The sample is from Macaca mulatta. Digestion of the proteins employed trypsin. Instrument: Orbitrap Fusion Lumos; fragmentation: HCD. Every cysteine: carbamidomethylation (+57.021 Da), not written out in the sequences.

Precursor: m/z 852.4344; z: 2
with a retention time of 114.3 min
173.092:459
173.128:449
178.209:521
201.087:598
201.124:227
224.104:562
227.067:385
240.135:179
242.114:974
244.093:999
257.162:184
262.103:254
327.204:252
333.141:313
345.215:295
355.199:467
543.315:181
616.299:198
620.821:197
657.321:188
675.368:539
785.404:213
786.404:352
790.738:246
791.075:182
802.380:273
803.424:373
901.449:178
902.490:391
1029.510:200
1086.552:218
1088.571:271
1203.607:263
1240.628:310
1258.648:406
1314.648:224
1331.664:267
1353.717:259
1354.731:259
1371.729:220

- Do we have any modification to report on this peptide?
  No, none to report.

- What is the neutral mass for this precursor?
  Multiplying (m/z − 1.00728) by 2 gives a neutral mass of 1702.854 Da.

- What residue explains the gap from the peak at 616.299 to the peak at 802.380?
  A gap of 186.081 fits tryptophan (W), residue mass 186.079.

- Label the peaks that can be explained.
  262.10 (y2), 333.14 (y3), 675.37 (y6), 803.42 (y7), 902.49 (y8), 1088.57 (y9), 1203.61 (y10), 1331.66 (y11), 173.09 (b2), 616.30 (b6), 802.38 (b7), 901.45 (b8), 1029.51 (b9), 1258.65 (b11), 1371.73 (b12), 786.40 (b14^2+), 244.09 (y2-H2O), 785.40 (y7-H2O), 1314.65 (y11-NH3), 657.32 (y11-H2O^2+), 242.11 (b3-H2O), 355.20 (b4-H2O), 1240.63 (b11-H2O), 620.82 (b11-H2O^2+), 1353.72 (b12-H2O), 173.13 (int(SI-CO)), 201.09 (int(AE)), 201.12 (int(SI)), 257.16 (int(QK)), 1354.73 (b12-H2O M+1)

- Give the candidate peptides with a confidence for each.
  #1 ATSIQDWVQKTIAEN [99%]